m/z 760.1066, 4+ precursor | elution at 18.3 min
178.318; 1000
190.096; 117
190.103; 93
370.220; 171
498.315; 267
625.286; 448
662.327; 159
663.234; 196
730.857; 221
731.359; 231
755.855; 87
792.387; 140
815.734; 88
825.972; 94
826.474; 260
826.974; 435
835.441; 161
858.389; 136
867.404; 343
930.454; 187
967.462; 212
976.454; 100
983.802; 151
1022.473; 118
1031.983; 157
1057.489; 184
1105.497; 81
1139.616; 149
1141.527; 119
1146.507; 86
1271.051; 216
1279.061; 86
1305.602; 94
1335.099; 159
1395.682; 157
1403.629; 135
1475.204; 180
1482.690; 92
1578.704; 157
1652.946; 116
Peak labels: c3 (370.220); c4 (498.315); c11++ (662.327); c12++ (730.857); c12++ 13C (731.359); prec-NH3++++ (755.855); b22+++ (815.734); c7 (835.441); z16++ (858.389); c15++ (867.404); c25+++ (930.454); c17++ (967.462); z9 (976.454); c26+++ (983.802); z19++ (1022.473); c18++ (1031.983); z10 (1105.497); z23++ (1271.051); y23++ (1279.061); z12 (1305.602); z24++ (1335.099); z25++ (1403.629); c26++ (1475.204); z15 (1578.704)
Rank 1: KSHKSYSC[+57.0215]QVTHEGSTVEKTVAPTEC[+57.0215]S
Conf.: very strong, 99%
Also possible: none close
Mods: carbamidomethylation on C8 and carbamidomethylation on C26
Formula: C125H201N37O47S2
Monoisotopic mass: 3036.3917 Da
Intensity explained: 51%
Bond coverage: 13 of 26
Protein's organism: Homo sapiens
Precursor neutral mass: 3036.397 Da
Order not shown by the fragments: K1-S2, S5-S7, Q9-T11, E13-S15, T16-V17, K19-A22, P23-E25

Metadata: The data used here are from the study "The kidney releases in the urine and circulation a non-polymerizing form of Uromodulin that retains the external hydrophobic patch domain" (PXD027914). Organism(s): Homo sapiens. Sample details: method: Orbitrap Fusion Lumos, chymotrypsin digest, EThcD. The protease here was chymotrypsin. Frag. method: EThcD.